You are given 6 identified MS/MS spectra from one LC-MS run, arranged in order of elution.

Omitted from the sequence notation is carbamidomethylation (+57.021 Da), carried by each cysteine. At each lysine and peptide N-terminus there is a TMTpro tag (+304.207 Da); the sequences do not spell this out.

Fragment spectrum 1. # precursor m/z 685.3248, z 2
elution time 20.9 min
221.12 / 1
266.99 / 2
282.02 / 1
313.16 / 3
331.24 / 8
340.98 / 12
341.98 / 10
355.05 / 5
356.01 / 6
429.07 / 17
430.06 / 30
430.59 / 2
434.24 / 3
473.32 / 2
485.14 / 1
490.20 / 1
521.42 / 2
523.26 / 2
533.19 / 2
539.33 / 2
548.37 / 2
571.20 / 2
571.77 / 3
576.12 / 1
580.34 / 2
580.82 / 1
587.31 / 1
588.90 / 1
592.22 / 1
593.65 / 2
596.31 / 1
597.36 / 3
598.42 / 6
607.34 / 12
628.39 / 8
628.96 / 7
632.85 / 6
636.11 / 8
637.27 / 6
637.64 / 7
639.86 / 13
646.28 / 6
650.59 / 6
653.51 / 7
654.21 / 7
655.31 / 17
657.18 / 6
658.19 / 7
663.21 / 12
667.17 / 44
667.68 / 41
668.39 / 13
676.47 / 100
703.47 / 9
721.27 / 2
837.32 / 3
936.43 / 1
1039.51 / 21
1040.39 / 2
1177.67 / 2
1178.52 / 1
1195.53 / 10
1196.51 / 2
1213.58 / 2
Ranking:
- ENCESDRR, highly likely, 95%
Monoisotopic mass: 1368.6377 Da | Species: Streptomyces formicae
Peak labels: 313.16 [y2-H2O]; 331.24 [y2]; 429.07 [y3-NH3]; 434.24 [b1]; 676.47 [precursor-H2O²⁺]; 837.32 [b4]; 1039.51 [b6]; 1040.39 [b6 13C]; 1177.67 [b7-H2O]; 1195.53 [b7]; 1196.51 [b7 13C]

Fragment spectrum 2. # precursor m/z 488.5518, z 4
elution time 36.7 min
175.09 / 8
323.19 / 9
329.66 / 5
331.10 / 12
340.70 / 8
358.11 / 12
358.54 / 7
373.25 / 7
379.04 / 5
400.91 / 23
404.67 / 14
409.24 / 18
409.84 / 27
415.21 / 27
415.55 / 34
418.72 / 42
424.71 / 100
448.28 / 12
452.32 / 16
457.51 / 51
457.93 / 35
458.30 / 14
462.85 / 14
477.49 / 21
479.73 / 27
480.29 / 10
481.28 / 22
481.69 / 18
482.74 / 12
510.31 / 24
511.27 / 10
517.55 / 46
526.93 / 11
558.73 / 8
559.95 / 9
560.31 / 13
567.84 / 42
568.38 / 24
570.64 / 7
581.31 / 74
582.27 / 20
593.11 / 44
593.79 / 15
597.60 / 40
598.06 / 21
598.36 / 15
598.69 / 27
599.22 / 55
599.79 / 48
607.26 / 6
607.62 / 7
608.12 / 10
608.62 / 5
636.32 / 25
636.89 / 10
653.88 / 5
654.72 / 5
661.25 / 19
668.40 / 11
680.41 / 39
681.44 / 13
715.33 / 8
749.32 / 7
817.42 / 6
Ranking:
- KAPQTHVAHVVR, almost certain, 99%
Monoisotopic mass: 1950.1772 Da | Species: Streptomyces formicae
Peak labels: 175.09 [y1]; 340.70 [y6²⁺]; 373.25 [y3]; 409.24 [y7²⁺]; 424.71 [b6³⁺]; 457.93 [b7³⁺]; 510.31 [y4]; 511.27 [y4 13C]; 517.55 [b4²⁺]; 567.84 [b5²⁺]; 581.31 [y5]; 582.27 [y5 13C]; 593.11 [b11³⁺]; 608.12 [y11²⁺]; 636.32 [b6²⁺]; 680.41 [y6]; 681.44 [y6 13C]; 817.42 [y7]

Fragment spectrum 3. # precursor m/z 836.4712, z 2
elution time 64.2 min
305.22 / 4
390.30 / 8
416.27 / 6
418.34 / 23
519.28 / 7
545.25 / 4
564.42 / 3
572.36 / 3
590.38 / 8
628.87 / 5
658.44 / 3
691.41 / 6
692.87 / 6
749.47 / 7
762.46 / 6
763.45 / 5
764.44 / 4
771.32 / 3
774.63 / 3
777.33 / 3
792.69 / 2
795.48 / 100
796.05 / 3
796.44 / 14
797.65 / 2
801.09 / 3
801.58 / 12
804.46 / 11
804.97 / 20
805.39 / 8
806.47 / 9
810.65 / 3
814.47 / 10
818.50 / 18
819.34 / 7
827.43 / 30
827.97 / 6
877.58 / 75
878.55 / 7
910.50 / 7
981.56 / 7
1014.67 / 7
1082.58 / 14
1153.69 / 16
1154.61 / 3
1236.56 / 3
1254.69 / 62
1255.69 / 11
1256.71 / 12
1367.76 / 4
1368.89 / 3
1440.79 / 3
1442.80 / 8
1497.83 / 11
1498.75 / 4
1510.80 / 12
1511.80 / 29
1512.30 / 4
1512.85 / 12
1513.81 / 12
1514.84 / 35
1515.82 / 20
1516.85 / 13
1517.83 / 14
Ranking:
- ITATADHLEQLR, almost certain, 99%
Monoisotopic mass: 1670.9276 Da | Species: Streptomyces formicae
Peak labels: 390.30 [a1]; 416.27 [y3]; 418.34 [b1]; 519.28 [b2]; 545.25 [y4]; 572.36 [b3-H2O]; 590.38 [b3]; 628.87 [b9²⁺]; 658.44 [y5]; 691.41 [b4]; 692.87 [b10²⁺]; 749.47 [b11²⁺]; 762.46 [b5]; 795.48 [y6]; 827.43 [precursor-H2O²⁺]; 877.58 [b6]; 878.55 [b6 13C]; 910.50 [y7]; 981.56 [y8]; 1014.67 [b7]; 1082.58 [y9]; 1153.69 [y10]; 1154.61 [y10 13C]; 1254.69 [y11]; 1255.69 [y11 13C]; 1256.71 [b9]; 1367.76 [b10-NH3]; 1368.89 [b10-NH3 13C]; 1497.83 [b11]; 1498.75 [b11 13C]

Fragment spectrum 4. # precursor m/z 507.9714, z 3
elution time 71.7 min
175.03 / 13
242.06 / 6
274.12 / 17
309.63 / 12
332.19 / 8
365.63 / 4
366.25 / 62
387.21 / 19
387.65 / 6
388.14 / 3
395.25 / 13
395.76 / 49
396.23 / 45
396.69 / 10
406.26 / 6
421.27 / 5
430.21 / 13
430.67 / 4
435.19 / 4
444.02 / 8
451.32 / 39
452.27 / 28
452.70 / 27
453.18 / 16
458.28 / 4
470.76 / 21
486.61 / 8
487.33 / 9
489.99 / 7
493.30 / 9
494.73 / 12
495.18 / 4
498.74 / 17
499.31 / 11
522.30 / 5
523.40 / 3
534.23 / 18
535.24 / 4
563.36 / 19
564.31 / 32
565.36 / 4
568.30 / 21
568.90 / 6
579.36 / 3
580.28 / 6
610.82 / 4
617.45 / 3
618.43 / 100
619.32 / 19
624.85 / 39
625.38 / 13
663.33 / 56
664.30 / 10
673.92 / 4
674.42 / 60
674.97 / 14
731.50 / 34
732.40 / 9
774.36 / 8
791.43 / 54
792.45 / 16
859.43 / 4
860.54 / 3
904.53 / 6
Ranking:
- TVLIQEM(ox)IVR, almost certain, 99%
Monoisotopic mass: 1520.8921 Da | Species: Streptomyces formicae
Peak labels: 175.03 [y1]; 274.12 [y2]; 332.19 [y5²⁺]; 366.25 [b4²⁺]; 387.21 [y3]; 396.23 [y6²⁺]; 406.26 [b1]; 421.27 [b5-H2O²⁺]; 430.21 [b5²⁺]; 452.70 [y7²⁺]; 487.33 [b2-H2O]; 494.73 [b6²⁺]; 534.23 [y4]; 535.24 [y4 13C]; 568.30 [b7²⁺]; 618.43 [b3]; 619.32 [b3 13C]; 624.85 [b8²⁺]; 663.33 [y5]; 664.30 [y5 13C]; 674.42 [b9²⁺]; 731.50 [b4]; 732.40 [b4 13C]; 774.36 [y6-NH3]; 791.43 [y6]; 792.45 [y6 13C]; 859.43 [b5]; 904.53 [y7]

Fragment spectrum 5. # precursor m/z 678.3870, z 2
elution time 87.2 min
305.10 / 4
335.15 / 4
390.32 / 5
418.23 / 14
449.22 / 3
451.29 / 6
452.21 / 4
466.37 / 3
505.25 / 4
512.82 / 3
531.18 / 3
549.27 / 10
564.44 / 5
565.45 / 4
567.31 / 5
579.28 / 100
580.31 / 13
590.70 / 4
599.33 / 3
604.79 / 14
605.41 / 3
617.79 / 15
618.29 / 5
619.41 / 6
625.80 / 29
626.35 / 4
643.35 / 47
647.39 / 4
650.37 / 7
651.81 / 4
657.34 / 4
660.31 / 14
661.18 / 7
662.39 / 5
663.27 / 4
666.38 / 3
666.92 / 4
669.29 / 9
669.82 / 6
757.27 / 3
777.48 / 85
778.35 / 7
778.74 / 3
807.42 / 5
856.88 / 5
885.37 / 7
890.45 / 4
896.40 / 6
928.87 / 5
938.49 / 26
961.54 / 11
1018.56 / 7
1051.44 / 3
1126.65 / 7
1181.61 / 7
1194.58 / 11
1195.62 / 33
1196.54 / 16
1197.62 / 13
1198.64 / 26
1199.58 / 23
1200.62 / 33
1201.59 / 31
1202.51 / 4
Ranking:
- LMLDIAGYR, almost certain, 99%
Monoisotopic mass: 1354.7603 Da | Species: Streptomyces formicae
Peak labels: 390.32 [a1]; 418.23 [b1]; 449.22 [y4-NH3]; 549.27 [b2]; 579.28 [y5]; 580.31 [y5 13C]; 662.39 [b3]; 669.29 [precursor-H2O²⁺]; 777.48 [b4]; 778.35 [b4 13C]; 807.42 [y7]; 890.45 [b5]; 938.49 [y8]; 961.54 [b6]; 1018.56 [b7]; 1181.61 [b8]

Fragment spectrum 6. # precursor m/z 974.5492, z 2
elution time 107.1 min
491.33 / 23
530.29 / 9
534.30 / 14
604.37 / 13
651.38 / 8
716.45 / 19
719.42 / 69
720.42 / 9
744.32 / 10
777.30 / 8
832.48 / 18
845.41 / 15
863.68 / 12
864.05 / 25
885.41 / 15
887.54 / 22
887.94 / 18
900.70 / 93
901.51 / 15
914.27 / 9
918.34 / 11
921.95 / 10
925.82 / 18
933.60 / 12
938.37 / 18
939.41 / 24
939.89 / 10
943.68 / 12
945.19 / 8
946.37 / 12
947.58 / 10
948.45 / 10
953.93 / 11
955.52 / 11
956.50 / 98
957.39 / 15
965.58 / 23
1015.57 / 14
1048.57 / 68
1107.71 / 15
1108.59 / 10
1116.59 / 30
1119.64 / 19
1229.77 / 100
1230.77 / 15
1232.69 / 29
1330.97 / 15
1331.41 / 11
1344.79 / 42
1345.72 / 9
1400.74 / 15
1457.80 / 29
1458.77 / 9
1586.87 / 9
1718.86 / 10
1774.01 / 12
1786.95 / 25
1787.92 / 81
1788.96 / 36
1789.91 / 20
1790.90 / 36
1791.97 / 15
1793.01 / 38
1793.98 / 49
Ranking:
- GEIDLTDAISVLIER, almost certain, 99%
Monoisotopic mass: 1947.0849 Da | Species: Streptomyces formicae
Peak labels: 491.33 [b2]; 530.29 [y4]; 604.37 [b3]; 716.45 [y6]; 719.42 [b4]; 720.42 [b4 13C]; 832.48 [b5]; 900.70 [y8]; 901.51 [y8 13C]; 933.60 [b6]; 965.58 [precursor-H2O²⁺]; 1015.57 [y9]; 1048.57 [b7]; 1116.59 [y10]; 1119.64 [b8]; 1229.77 [y11]; 1230.77 [y11 13C]; 1232.69 [b9]; 1344.79 [y12]; 1345.72 [y12 13C]; 1400.74 [b11-H2O]; 1457.80 [y13]; 1458.77 [y13 13C]; 1586.87 [y14]; 1774.01 [b14]

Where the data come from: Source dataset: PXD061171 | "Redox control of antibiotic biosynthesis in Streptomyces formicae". The biological material was derived from Streptomyces formicae. The study examines how the formicamycin biosynthetic gene cluster in Streptomyces formicae is regulated by its pathway-specific regulators, including the redox-sensitive MarR-family repressor ForJ. Whole-cell proteomics compared wild type with a forJ deletion mutant grown on solid medium, using TMT16plex multiplexing with high-pH reversed-phase fractionation. The sample: material: whole-cell biomass; medium: SFM agar; time: 5 days growth. The protease used was trypsin. Mass spectrometer Orbitrap Eclipse, fragmentation CID. The fragment scans are low resolution (about ±0.5 m/z).